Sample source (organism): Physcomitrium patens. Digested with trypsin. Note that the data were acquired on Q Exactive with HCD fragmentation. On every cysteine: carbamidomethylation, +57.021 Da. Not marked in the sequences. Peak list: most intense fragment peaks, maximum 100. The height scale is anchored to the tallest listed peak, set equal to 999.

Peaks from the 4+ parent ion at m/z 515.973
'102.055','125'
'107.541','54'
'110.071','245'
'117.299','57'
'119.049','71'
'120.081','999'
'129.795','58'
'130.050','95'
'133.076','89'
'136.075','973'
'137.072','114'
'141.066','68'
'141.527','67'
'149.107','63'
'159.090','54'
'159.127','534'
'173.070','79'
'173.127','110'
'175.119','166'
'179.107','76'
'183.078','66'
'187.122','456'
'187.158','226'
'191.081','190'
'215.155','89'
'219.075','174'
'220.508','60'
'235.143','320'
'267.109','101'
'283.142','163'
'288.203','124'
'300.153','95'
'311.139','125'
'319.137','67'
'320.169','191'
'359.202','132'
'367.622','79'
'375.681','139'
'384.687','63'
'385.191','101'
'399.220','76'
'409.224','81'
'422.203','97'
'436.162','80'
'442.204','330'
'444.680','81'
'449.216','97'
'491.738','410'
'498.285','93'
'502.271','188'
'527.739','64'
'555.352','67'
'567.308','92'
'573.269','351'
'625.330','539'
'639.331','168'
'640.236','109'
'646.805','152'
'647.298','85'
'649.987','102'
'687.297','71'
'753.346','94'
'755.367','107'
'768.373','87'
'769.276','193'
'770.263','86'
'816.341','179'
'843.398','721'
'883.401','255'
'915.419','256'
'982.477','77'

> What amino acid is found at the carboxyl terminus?
R = arginine.

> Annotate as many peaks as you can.
y1+ +R 175.119
y4+ +NNV 502.271
y5+ +H 639.331
y5++ 320.169
y6+ +E 768.373
y6++ 384.687
y7+ +D 883.401
y7++ 442.204
y8+ +V 982.477
y8++ 491.738
y9++ +Y 573.269
y10++ +F 646.805
b6+ 640.236
b7+ +E 769.276
y6-H2O++ 375.681
int. EH 267.109
int. FY-CO 283.142
int. FY 311.139
imm(E) 102.055
imm(H) 110.071
imm(F) 120.081
imm(Y) 136.075

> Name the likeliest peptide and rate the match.
GSEHNDEFYVDEHNNVR (prob. 99%)

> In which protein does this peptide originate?
Chorismate synthase (LOC112289302, A9RTV8), residues 333 to 349.

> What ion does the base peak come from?
That's imm(F) at m/z 120.081, in other words the immonium ion of phenylalanine.

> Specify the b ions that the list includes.
b6 and b7.

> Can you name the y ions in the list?
y1, y4, y5, y6, y7, y8, y9 and y10.